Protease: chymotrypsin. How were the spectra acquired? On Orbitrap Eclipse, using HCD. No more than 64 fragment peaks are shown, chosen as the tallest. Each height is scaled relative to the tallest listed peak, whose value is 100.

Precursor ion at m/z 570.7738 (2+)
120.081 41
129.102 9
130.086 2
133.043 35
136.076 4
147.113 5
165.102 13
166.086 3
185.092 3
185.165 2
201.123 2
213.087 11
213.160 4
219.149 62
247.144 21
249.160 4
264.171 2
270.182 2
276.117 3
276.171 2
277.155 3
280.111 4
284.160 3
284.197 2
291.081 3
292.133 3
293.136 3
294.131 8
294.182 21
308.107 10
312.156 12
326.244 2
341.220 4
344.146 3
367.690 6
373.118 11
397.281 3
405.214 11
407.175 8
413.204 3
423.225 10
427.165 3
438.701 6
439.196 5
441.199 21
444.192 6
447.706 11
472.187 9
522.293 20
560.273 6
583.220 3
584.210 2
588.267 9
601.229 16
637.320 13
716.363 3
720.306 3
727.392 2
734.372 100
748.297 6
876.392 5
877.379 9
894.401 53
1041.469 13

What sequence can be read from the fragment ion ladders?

Precursor m/z = 570.7738, charge = 2+, neutral mass = 1139.533 Da.

y series, reading in from the C-terminus, initial value water plus a proton (19.018):
y1 147.113: +128.095 = K
y2 294.182: +147.069 = F
y3 423.225: +129.043 = E
y4 522.293: +99.068 = V
y5 637.320: +115.027 = D
y6 734.372: +97.052 = P
y7 894.401: +160.029 = C(+57.02)
y8 1041.469: +147.068 = F
Last y ion to whole peptide (MH+): 99.07 = V

Take a proton (1.007) as the start and read the b series from the N-terminus:
b2 247.144: +246.137 = possibly F + V (order not shown)
b3 407.175: +160.031 = C(+57.02)

Spectrum assigned to VFC(+57.02)PDVEFK (calc. 1139.532 Da).

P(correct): 0.99
Fragment ions:
* 120.08 = Imm-F
* 129.10 = y1-H2O
* 130.09 = y1-NH3
* 133.04 = Imm-C(cam)
* 147.11 = y1
* 185.09 = int. PD-CO
* 213.09 = int. PD
* 219.15 = a2
* 247.14 = b2
* 276.17 = y2-H2O
* 277.16 = y2-NH3
* 280.11 = int. FC(+57.02)-CO
* 294.18 = y2
* 308.11 = int. FC(+57.02)
* 312.16 = int. PDV
* 344.15 = int. DVE
* 367.69 = y6++
* 373.12 = int. C(+57.02)PD
* 405.21 = y3-H2O
* 407.18 = b3
* 423.23 = y3
* 438.70 = y7-H2O++
* 439.20 = y7-NH3++
* 441.20 = int. PDVE
* 447.71 = y7++
* 472.19 = int. C(+57.02)PDV
* 522.29 = y4
* 588.27 = int. PDVEF
* 637.32 = y5
* 716.36 = y6-H2O
* 734.37 = y6
* 876.39 = y7-H2O
* 877.38 = y7-NH3
* 894.40 = y7
* 1041.47 = y8